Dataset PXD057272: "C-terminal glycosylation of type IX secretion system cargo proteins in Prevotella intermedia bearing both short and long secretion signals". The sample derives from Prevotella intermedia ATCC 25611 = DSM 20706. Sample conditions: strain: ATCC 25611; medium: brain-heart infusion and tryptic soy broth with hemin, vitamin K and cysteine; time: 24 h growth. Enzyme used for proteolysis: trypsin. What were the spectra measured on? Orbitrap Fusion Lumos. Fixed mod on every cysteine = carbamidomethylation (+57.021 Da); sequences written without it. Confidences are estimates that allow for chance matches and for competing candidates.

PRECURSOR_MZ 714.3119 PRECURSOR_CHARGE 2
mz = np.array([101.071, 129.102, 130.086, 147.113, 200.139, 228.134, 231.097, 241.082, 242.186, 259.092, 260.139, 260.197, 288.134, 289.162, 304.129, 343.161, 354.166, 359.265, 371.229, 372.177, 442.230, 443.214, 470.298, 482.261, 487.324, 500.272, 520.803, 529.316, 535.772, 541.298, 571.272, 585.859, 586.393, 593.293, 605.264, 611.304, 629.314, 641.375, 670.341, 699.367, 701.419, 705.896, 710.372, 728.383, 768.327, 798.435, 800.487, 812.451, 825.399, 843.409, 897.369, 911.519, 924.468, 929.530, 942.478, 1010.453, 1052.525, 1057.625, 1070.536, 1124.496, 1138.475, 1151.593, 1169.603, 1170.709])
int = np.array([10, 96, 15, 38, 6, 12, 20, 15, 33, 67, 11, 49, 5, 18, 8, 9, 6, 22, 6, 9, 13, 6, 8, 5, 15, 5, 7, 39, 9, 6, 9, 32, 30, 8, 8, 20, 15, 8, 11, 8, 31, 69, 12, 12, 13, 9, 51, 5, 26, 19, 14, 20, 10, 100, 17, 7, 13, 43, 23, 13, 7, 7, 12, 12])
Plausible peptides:
1) TW[+15.9949]NLEYNSDNR 40%
Observed mass: 1426.609 Da
Fragment annotation: y2 +NR 289.16, y5 +NSD 605.26, y6 +Y 768.33, y7 +E 897.37, y8 +L 1010.45, y9 +N 1124.50, b2 +TW[+15.9949] 304.13